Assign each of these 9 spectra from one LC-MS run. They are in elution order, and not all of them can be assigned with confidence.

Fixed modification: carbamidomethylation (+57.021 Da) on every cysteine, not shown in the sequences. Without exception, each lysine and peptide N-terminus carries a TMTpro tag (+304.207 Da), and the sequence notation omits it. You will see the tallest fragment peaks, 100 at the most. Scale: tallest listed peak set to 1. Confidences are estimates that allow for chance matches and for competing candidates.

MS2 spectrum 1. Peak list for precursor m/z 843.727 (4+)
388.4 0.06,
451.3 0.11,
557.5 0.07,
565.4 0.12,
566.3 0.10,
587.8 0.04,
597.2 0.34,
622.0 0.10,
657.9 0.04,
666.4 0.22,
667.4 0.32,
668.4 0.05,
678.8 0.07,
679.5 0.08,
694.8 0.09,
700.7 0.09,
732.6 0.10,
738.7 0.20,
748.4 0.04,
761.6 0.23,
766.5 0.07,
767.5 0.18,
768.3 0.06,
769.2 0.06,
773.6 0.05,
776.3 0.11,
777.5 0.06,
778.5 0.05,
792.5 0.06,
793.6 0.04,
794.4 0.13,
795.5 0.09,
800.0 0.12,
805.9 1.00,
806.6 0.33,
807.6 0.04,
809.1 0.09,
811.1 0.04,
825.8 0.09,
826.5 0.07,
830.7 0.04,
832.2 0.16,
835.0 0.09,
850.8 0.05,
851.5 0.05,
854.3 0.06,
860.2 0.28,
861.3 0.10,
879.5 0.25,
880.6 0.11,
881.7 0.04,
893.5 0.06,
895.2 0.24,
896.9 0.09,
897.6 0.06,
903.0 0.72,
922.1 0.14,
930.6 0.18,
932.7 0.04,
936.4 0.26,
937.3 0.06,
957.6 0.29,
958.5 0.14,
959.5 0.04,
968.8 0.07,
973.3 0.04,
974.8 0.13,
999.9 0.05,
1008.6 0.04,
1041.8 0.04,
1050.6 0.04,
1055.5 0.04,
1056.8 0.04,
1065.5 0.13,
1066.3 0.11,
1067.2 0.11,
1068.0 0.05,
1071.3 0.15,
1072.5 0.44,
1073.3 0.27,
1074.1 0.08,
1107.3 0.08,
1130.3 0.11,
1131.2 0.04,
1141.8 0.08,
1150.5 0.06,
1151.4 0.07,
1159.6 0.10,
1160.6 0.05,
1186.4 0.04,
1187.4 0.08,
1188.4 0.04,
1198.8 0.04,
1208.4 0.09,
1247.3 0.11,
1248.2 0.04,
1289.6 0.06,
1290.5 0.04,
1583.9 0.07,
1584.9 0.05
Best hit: VFQSLPHENKPLTLSN(+0.98)YQTNK (confidence 90%)
Fragment matches: y1 = 451.3, y2 = 565.4, b10³⁺ = 597.2, b8²⁺ = 622.0, y3 = 666.4, b12³⁺ = 667.4, b3 = 679.5, b14³⁺ = 738.7, b4-H2O = 748.4, b4 = 766.5, b15³⁺ = 767.5, y11²⁺ = 792.5, y4 = 794.4, b16³⁺ = 805.9, y16³⁺ = 832.2, b17³⁺ = 860.2, b5 = 879.5, b5 iso1 = 880.6, b10²⁺ = 895.2, b18³⁺ = 903.0, y5 = 957.6, b20³⁺ = 974.8, y12²⁺ = 1008.6, b13²⁺ = 1050.6, y6-NH3 = 1055.5, y13²⁺ = 1065.5, y6 = 1072.5, y6 iso1 = 1073.3, b14²⁺ = 1107.3, y14²⁺ = 1130.3, y7 = 1159.6, y7 iso1 = 1160.6, y15²⁺ = 1198.8, b16²⁺ = 1208.4, y16²⁺ = 1247.3, y11 = 1583.9, y11 iso1 = 1584.9

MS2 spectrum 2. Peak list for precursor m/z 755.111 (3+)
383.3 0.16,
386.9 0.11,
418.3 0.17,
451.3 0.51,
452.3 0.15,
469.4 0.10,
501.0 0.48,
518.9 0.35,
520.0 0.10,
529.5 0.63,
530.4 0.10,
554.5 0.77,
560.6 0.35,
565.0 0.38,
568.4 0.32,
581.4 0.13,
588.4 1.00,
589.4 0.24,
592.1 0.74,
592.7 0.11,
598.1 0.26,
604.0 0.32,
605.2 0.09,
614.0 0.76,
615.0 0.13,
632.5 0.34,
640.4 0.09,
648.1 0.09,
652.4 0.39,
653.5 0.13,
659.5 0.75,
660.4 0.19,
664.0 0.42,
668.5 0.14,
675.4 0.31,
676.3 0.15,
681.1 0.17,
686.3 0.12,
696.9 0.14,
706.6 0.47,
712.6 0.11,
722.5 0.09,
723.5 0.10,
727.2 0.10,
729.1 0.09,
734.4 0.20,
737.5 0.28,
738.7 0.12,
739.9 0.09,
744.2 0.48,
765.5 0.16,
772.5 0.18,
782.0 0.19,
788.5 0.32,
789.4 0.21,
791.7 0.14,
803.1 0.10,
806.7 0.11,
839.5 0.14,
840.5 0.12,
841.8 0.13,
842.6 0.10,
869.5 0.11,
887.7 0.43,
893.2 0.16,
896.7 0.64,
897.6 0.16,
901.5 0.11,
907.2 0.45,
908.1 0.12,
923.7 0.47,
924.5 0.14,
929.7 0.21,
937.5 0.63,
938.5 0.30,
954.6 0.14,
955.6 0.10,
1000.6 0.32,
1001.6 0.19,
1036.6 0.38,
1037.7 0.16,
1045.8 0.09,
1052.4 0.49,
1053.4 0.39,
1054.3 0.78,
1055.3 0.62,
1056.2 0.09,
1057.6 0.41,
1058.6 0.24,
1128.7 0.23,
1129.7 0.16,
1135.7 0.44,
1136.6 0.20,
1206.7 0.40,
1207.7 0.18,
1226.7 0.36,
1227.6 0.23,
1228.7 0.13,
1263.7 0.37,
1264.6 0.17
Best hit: IYAIGDVVAGPMLAHK (confidence 99%)
Fragment matches: y4²⁺ = 386.9, b1 = 418.3, y1 = 451.3, y1 iso1 = 452.3, y7²⁺ = 529.5, y8²⁺ = 565.0, b8²⁺ = 568.4, b2 = 581.4, y2 = 588.4, y2 iso1 = 589.4, b9²⁺ = 604.0, b10²⁺ = 632.5, b3 = 652.4, b3 iso1 = 653.5, y3 = 659.5, y3 iso1 = 660.4, y10²⁺ = 664.0, b11²⁺ = 681.1, a4 or b12-H2O²⁺ = 737.5, b4 = 765.5, y4 = 772.5, b13²⁺ = 803.1, y13²⁺ = 806.7, b15²⁺ = 907.2, y15²⁺ = 923.7, b6 = 937.5, b6 iso1 = 938.5, y6 = 1000.6, y6 iso1 = 1001.6, b7 = 1036.6, b7 iso1 = 1037.7, y7 = 1057.6, y7 iso1 = 1058.6, y8 = 1128.7, y8 iso1 = 1129.7, b8 = 1135.7, b8 iso1 = 1136.6, b9 = 1206.7, b9 iso1 = 1207.7, b10 = 1263.7, b10 iso1 = 1264.6

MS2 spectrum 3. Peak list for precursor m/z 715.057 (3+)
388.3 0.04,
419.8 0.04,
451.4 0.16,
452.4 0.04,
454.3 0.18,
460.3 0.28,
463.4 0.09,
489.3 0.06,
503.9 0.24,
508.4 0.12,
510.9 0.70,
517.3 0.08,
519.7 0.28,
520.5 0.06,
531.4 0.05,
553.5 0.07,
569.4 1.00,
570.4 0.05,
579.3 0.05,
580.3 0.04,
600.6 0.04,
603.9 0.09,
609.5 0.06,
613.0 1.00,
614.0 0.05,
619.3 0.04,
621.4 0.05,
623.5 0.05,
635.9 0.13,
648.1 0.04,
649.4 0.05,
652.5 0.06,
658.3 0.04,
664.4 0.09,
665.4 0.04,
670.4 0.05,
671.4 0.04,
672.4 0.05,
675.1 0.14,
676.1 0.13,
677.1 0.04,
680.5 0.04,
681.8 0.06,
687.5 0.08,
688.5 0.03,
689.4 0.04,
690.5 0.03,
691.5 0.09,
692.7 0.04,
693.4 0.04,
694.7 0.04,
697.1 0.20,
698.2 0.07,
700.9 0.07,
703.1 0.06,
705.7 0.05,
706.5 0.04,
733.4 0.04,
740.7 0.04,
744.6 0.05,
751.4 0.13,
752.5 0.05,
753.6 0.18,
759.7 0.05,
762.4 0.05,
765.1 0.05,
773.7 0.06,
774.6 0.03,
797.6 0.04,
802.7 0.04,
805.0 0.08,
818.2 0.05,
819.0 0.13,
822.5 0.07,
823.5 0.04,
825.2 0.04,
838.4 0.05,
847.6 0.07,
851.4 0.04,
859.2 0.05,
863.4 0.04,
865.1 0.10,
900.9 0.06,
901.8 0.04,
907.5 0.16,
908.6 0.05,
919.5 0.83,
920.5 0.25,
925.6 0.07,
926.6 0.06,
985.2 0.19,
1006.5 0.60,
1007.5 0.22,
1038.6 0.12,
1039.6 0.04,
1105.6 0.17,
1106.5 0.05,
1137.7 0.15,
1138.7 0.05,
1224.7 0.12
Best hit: LICFSLVSPASFENVR (confidence 99%)
Fragment matches: y3 = 388.3, y8-H2O²⁺ = 451.4, y8²⁺ = 460.3, b5²⁺ = 463.4, y9²⁺ = 503.9, y4 = 517.3, b2 = 531.4, b7²⁺ = 569.4, b8-H2O²⁺ = 603.9, b8²⁺ = 613.0, y5 = 664.4, y5 iso1 = 665.4, b3 = 691.5, b3 iso1 = 692.7, b10²⁺ = 697.1, y6-H2O = 733.4, y6 = 751.4, y6 iso1 = 752.5, b12-H2O²⁺ = 805.0, y7 = 822.5, y7 iso1 = 823.5, b4 = 838.4, y15²⁺ = 863.4, b5-H2O = 907.5, b5-H2O iso1 = 908.6, y8 = 919.5, y8 iso1 = 920.5, b5 = 925.6, b15²⁺ = 985.2, y9 = 1006.5, y9 iso1 = 1007.5, b6 = 1038.6, b6 iso1 = 1039.6, y10 = 1105.6, y10 iso1 = 1106.5, b7 = 1137.7, b7 iso1 = 1138.7, b8 = 1224.7

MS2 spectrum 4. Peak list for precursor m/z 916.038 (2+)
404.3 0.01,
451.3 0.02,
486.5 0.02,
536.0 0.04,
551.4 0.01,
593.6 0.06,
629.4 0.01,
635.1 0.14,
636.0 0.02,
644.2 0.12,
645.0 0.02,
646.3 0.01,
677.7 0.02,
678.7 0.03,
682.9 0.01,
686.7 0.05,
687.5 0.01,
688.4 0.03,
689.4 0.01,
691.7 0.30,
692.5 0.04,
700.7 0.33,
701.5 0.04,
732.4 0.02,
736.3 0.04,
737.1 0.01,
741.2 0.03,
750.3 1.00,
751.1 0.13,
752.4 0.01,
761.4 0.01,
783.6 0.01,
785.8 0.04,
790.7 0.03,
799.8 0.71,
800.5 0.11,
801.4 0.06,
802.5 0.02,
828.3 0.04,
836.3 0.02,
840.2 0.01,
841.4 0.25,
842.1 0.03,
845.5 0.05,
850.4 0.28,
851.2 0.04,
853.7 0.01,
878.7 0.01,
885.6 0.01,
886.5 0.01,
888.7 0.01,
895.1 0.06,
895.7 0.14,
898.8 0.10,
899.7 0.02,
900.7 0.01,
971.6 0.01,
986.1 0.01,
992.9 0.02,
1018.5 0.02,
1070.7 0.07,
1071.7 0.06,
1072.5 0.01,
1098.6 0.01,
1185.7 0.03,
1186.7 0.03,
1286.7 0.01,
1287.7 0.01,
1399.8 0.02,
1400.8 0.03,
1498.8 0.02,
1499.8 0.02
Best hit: VFHLLGVDTLVVTN (confidence 99%)
Fragment matches: b9-H2O²⁺ = 635.1, b9²⁺ = 644.2, b3 = 688.4, b3 iso1 = 689.4, b10-H2O²⁺ = 691.7, b10²⁺ = 700.7, b11²⁺ = 750.3, b12²⁺ = 799.8, b13²⁺ = 850.4, b7 = 1070.7, b7 iso1 = 1071.7, b8 = 1185.7, b10 = 1399.8, b11 = 1498.8, b11 iso1 = 1499.8

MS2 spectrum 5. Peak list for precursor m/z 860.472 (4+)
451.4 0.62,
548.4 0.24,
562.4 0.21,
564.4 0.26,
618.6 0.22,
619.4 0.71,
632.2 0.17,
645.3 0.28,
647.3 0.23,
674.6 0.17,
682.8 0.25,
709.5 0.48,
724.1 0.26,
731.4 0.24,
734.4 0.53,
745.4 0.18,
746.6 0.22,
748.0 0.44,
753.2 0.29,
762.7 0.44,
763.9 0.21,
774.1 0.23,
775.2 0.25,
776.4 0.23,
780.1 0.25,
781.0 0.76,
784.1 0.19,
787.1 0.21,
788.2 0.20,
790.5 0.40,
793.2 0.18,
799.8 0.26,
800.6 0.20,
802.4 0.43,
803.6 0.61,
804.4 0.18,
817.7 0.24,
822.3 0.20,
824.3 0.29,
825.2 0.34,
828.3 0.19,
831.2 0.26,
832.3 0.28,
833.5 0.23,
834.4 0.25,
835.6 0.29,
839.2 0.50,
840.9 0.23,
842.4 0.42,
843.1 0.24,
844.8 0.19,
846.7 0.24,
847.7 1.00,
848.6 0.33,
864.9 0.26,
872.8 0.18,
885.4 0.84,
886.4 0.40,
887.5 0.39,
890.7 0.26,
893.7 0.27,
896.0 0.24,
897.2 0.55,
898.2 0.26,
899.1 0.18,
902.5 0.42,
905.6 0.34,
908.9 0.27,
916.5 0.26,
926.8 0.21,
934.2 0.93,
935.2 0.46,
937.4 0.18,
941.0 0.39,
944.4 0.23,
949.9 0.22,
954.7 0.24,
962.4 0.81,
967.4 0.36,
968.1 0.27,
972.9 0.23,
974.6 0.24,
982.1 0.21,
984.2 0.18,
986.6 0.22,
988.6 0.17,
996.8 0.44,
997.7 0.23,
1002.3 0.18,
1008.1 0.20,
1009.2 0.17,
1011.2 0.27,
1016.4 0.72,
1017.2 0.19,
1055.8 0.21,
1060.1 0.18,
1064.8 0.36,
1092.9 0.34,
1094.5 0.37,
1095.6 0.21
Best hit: DYFGLLFQESPEQKNWLDPAK isolated at M+1 (confidence 60%)
Fragment matches: y1 = 451.4, y3 = 619.4, y4 = 734.4, b10²⁺ = 753.2, y5 = 847.7, y5 iso1 = 848.6, y12²⁺ = 1011.2

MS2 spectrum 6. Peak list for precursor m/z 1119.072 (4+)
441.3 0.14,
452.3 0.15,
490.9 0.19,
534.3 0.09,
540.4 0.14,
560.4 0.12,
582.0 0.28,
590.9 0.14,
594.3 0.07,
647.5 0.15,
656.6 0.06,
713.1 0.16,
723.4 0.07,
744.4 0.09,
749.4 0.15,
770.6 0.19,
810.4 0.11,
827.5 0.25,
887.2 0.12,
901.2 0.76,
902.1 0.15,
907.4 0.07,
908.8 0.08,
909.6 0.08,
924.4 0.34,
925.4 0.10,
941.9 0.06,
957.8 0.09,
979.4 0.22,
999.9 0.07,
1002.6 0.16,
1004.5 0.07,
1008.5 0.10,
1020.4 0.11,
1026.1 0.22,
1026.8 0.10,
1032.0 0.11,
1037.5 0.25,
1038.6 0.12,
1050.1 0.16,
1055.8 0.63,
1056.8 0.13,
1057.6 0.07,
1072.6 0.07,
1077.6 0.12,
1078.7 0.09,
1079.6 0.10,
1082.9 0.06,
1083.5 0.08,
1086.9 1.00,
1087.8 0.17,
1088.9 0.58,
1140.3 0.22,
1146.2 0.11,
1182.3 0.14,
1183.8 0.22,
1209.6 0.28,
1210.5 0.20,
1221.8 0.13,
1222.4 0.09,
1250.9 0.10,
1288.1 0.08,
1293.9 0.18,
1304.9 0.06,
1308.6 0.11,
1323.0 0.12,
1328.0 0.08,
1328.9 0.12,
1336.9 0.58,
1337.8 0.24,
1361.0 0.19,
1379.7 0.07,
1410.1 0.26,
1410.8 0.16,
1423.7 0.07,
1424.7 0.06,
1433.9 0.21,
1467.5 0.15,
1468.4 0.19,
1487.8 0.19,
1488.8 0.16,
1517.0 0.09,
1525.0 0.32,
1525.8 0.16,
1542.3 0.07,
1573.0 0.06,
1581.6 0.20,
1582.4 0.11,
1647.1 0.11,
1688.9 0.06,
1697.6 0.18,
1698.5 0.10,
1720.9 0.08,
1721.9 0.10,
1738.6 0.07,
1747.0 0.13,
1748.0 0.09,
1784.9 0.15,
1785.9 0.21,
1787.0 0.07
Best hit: AALPSHVVTMLDNFPTNLHPM(+15.99)SQLSAAVTALNSESNFAR isolated at M+1 (confidence 85%); AALPSHVVTMLDNFPTN(+0.98)LHPM(+15.99)SQLSAAVTALNSESNFAR (confidence 10%)
The extra dalton could be deamidation or an isotope peak.
Fragment matches for the leading candidate: b6²⁺ = 441.3, b7²⁺ = 490.9, b8²⁺ = 540.4, b3 = 560.4, b9²⁺ = 590.9, y5 = 594.3, b10²⁺ = 656.6, b11²⁺ = 713.1, y6 = 723.4, b5 = 744.4, b12²⁺ = 770.6, y7 = 810.4, b13²⁺ = 827.5, b14²⁺ = 901.2, y8-NH3 = 907.4, y8 = 924.4, y8 iso1 = 925.4, b24³⁺ = 979.4, b16²⁺ = 999.9, b25³⁺ = 1008.5, b26³⁺ = 1032.0, y9 = 1037.5, y9 iso1 = 1038.6, y20²⁺ or b27³⁺ = 1055.8, b8 = 1079.6, b28³⁺ = 1088.9, b30³⁺ = 1146.2, b19²⁺ = 1182.3, y11 = 1209.6, y11 iso1 = 1210.5, b20-H2O²⁺ or b32³⁺ = 1221.8, b33³⁺ = 1250.9, y24²⁺ = 1288.1, b34³⁺ or b10-H2O = 1293.9, y12 = 1308.6, y25²⁺ = 1336.9, y13 = 1379.7, y26²⁺ or b37³⁺ = 1410.1, y27²⁺ = 1467.5, b24²⁺ = 1468.4, y28²⁺ = 1525.0, y29²⁺ = 1581.6, y30²⁺ = 1647.1, y31²⁺ = 1697.6, y32²⁺ = 1747.0

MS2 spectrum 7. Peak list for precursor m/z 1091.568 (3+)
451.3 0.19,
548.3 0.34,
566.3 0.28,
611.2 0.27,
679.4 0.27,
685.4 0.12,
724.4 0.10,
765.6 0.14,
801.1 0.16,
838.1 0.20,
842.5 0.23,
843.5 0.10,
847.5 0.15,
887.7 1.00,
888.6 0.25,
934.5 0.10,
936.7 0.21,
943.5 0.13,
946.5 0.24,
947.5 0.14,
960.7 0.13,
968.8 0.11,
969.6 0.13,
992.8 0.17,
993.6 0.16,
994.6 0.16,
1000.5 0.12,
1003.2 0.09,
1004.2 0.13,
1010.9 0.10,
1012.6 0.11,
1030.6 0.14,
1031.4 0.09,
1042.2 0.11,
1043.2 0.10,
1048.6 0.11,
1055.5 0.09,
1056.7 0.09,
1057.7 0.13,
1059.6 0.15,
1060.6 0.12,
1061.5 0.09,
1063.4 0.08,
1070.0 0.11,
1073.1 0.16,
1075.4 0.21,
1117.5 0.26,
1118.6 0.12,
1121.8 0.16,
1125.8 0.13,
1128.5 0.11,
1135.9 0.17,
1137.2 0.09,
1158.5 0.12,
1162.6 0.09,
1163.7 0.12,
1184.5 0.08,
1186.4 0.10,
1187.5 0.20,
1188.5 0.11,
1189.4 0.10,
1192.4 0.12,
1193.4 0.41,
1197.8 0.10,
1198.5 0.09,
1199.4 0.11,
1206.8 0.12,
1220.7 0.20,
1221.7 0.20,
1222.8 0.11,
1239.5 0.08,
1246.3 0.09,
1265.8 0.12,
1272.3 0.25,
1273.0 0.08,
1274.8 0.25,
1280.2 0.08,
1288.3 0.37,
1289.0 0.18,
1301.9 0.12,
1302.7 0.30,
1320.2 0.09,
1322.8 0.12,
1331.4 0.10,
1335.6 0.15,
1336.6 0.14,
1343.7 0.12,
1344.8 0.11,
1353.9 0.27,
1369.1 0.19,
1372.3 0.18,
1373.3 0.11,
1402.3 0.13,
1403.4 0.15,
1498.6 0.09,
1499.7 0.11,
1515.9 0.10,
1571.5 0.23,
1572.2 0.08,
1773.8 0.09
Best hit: SELNVVLQNMNQVYSMSSTYIDK isolated at M+1 (confidence 99%)
Fragment matches: y1 = 451.3, y2-H2O = 548.3, y2 = 566.3, y3 = 679.4, b12²⁺ = 838.1, y4 = 842.5, y4 iso1 = 843.5, b5 = 847.5, b13²⁺ = 887.7, y5 = 943.5, b6 = 946.5, b6 iso1 = 947.5, b15²⁺ or y6-H2O = 1012.6, y6 = 1030.6, y6 iso1 = 1031.4, b7 = 1059.6, b7 iso1 = 1060.6, y7 = 1117.5, y7 iso1 = 1118.6, b17²⁺ = 1121.8, y17²⁺ = 1163.7, b19-H2O²⁺ = 1206.8, b20-H2O²⁺ = 1288.3, y9 = 1335.6, y9 iso1 = 1336.6, b21²⁺ = 1353.9, b22-H2O²⁺ = 1402.3, y10 = 1498.6, b13 = 1773.8

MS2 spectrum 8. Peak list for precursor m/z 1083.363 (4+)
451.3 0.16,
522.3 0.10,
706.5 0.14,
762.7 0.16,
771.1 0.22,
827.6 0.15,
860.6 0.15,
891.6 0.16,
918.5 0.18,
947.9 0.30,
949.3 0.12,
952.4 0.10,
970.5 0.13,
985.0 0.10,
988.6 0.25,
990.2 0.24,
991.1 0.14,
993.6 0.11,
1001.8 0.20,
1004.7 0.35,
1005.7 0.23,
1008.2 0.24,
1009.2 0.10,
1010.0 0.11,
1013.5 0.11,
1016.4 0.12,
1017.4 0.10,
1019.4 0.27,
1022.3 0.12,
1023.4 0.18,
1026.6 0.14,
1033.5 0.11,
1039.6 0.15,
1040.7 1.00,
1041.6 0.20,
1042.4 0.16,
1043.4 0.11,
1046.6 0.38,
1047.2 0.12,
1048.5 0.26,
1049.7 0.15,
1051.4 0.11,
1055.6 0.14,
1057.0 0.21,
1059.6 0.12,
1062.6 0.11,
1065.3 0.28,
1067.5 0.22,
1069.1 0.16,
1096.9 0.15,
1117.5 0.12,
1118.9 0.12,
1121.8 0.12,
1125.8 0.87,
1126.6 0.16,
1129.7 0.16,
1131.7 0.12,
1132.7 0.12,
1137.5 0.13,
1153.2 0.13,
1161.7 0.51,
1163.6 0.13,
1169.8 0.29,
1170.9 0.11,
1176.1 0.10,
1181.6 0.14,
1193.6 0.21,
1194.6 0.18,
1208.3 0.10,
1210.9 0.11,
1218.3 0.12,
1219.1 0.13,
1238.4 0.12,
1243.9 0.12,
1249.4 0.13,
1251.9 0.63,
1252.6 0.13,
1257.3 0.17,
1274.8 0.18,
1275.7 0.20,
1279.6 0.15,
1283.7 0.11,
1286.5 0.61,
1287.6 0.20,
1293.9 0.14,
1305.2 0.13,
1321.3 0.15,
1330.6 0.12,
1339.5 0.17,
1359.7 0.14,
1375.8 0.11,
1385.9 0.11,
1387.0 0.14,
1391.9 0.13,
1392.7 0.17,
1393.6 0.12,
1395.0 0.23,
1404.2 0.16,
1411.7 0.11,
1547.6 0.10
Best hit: IAELEMGLLHLQQNIEIPEISLPIHPM(+15.99)ITNVAK isolated at M+1 (confidence 98%)
Fragment matches: y1 = 451.3, y2 = 522.3, b10²⁺ = 706.5, b5 = 860.6, b14²⁺ = 947.9, b15²⁺ = 1004.7, y16²⁺ = 1040.7, b25³⁺ = 1046.6, b7 = 1048.5, b7 iso1 = 1049.7, b16²⁺ = 1069.1, b17²⁺ = 1125.8, b8 or y18²⁺ = 1161.7, y8 = 1193.6, y8 iso1 = 1194.6, y19²⁺ = 1218.3, b9 = 1274.8, b20-H2O²⁺ = 1286.5, y21²⁺ = 1339.5, b10 = 1411.7

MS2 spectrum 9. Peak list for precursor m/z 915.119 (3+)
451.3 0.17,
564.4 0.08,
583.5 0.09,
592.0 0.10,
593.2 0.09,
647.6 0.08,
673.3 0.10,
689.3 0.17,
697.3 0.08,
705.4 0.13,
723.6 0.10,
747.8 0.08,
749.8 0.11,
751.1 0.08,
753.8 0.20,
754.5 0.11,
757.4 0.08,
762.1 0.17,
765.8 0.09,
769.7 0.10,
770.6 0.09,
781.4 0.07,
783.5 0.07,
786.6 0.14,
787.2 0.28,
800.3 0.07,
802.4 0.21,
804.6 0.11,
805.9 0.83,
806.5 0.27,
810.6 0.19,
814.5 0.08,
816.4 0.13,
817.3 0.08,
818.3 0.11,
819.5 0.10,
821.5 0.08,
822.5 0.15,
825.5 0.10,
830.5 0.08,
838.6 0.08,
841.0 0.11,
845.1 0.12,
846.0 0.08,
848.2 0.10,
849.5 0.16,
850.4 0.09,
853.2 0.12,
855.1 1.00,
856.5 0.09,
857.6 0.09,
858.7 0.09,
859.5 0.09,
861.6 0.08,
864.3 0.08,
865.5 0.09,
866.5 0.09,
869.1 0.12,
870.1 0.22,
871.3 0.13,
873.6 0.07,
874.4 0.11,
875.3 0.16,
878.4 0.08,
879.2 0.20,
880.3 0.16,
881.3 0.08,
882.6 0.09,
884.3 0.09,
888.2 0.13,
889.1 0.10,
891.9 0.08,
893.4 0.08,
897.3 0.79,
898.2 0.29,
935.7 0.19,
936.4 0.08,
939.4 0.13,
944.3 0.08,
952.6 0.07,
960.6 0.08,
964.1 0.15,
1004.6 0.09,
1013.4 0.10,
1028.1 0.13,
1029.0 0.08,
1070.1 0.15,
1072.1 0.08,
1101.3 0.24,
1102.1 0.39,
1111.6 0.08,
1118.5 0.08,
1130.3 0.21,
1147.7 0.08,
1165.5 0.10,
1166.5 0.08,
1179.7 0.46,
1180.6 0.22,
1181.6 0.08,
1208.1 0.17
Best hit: AFMEALQAGADISM(+15.99)IGQFGVGFY (confidence 50%); AFM(+15.99)EALQAGADISMIGQFGVGFY (confidence 10%)
Too few site-determining ions to place the modification firmly.
Fragment matches for the leading candidate: y6 = 689.3, b11²⁺ = 705.4, b12²⁺ = 762.1, b4 = 783.5, b13²⁺ = 805.9, y8 = 874.4, b14²⁺ = 879.2, b15²⁺ = 935.7, b16²⁺ = 964.1, b17²⁺ = 1028.1, b19²⁺ = 1130.3, b20²⁺ = 1179.7, b21²⁺ = 1208.1

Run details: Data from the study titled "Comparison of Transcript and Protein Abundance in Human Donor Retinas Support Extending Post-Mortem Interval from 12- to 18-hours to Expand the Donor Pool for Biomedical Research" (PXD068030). The sample originates from Homo sapiens. The protease here was trypsin. Mass spectrometer: Orbitrap Eclipse. Fragmentation method: CID. Fragment m/z values are accurate only to about 0.5.